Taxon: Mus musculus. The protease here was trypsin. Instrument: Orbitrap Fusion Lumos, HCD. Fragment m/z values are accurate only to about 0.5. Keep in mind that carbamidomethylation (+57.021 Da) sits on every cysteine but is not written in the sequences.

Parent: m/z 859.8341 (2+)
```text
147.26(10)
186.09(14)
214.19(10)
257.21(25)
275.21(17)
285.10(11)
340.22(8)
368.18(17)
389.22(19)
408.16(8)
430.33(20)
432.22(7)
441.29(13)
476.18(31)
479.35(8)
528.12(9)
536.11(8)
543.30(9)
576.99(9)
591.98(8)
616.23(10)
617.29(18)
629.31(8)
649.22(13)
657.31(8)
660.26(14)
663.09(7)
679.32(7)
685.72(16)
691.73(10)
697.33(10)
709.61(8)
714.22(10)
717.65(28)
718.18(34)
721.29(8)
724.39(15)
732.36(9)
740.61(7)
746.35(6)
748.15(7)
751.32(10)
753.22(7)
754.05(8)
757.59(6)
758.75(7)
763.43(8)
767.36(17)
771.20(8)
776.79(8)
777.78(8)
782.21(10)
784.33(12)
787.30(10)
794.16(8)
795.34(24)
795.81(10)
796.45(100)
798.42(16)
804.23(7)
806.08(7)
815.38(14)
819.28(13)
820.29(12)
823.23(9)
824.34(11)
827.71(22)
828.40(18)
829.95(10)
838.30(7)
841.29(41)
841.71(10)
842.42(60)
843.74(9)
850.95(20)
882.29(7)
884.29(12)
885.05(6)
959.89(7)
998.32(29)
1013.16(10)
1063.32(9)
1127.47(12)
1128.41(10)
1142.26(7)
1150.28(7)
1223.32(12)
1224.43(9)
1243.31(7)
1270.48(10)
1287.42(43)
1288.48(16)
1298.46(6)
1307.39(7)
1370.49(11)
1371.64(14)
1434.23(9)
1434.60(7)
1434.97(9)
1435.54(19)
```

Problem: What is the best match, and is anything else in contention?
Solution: GGAVM[Oxidation]CENCM[Oxidation]TSNQK
Chance of being right: 99%

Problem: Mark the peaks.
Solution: 1287.42 -> y10; 718.18 -> y11^2; 476.18 -> y4; 998.32 -> y8; 257.21 -> a4 or y2-H2O; 850.95 -> p-H2O^2; 389.22 -> y3; 767.36 -> y12^2; 275.21 -> y2; 1288.48 -> y10 isotope; 724.39 -> y6; 186.09 -> b3; 1127.47 -> y9; 884.29 -> y7; 285.10 -> b4; 1128.41 -> y9 isotope; 721.29 -> b7; 1142.26 -> b10; 1243.31 -> b11; 1434.60 -> y11; 432.22 -> b5

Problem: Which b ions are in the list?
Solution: b3, b4, b5, b7, b10 and b11.

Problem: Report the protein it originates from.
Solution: Transcriptional repressor p66 alpha (Gatad2a, Q8CHY6), residues 431 to 445.

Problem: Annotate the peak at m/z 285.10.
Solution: m/z 285.10 is identified as b4, representing the first 4 residues (GGAV), charge 1+.